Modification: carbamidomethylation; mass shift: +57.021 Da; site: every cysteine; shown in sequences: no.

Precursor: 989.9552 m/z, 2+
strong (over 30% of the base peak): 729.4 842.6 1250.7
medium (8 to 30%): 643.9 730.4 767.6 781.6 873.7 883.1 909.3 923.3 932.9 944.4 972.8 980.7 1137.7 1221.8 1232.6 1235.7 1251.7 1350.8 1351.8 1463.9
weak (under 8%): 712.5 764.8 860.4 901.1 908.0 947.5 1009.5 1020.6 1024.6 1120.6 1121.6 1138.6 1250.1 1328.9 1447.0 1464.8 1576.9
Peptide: CELILDDDYLPVNDER
Estimated probability: 0.99
Modified residues: only the fixed ones
Molecular formula: C84H131N21O32S
Share of listed intensity explained: 55%
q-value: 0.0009
Taxon: Acanthamoeba castellanii
Neutral mass: 1977.896 Da
Peak labels: y_6 = 729.4 | y_7 +L = 842.6 | y_9 +DY = 1120.6 | y_10 +D = 1235.7 | y_11 +D = 1350.8 | y_12 +L = 1463.9 | y_13 +I = 1576.9 | b_9 = 1137.7 | b_10 +L = 1250.7 | y_6-NH3 = 712.5 | y_15-H2O++ = 901.1 | b_10-H2O = 1232.6 | y_6 M+1 = 730.4 | b_9 M+1 = 1138.6 | b_10 M+1 = 1251.7 | y_12 M+1 = 1464.8

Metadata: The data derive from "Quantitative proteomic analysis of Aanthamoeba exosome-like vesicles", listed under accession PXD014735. organism=Acanthamoeba castellanii. The sample: strain: ATCC 30010; material: extracellular vesicles from culture supernatant; medium: PYG medium (proteose peptone yeast extract glucose); extract: exosome-like vesicle protein, trypsin digest, desalted. Enzyme: trypsin. Acquisition: CID on LTQ Orbitrap. Fragment masses are of low resolution, good to about 0.5 m/z.